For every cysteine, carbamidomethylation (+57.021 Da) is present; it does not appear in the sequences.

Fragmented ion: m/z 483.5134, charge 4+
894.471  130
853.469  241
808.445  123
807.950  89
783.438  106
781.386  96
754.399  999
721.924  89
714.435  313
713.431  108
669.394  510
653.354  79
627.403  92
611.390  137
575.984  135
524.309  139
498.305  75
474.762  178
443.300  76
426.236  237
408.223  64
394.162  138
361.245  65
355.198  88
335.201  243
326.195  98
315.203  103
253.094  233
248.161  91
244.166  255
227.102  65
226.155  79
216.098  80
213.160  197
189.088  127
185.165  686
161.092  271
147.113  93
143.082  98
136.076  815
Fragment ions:
147.113,y1+
244.166,y2+
315.203,y3+
443.300,y4+
669.394,y6+
335.201,y6++
721.924,y12++
807.950,y14++
189.088,b2+
226.155,y2-H2O+
326.195,y6-H2O++
408.223,y7-NH3++
161.092,a2+
355.198,int(PEK)
426.236,int(PEKA)
498.305,int(IRVE)
136.076,imm. Y
808.445,y14++ M+1
Putative peptide: TSQGDIRVELYPEKAPK
Confidence: 99%
Close rivals: nothing close
Modified residues: none
Molecular formula: C85H139N23O28
Calculated mass: 1930.0160 Da
Precursor error: +4.4 ppm
Share of listed intensity explained: 44%
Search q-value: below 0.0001
Looks chimeric with: IVTEYLTK/2 at m/z 483.78, with b2+ 213.160, y2+ 248.161, y3+ 361.245, y4+ 524.309, y5+ 653.354, y6+ 754.399, y7+ 853.469

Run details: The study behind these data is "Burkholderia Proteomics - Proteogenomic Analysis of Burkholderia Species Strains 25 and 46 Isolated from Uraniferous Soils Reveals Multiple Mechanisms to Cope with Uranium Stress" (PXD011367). Material from Burkholderia sp. H5.7(2011) was analysed. Conditions of this sample: strain: SRS-46; genome: SAMN08567954; material: cells; treatment: uranyl nitrate; dose: 1000 µM uranium; time: 1 day; medium: 4 M medium with 0.04% yeast extract. Protein digestion was performed with trypsin. MS/MS acquired on Q Exactive.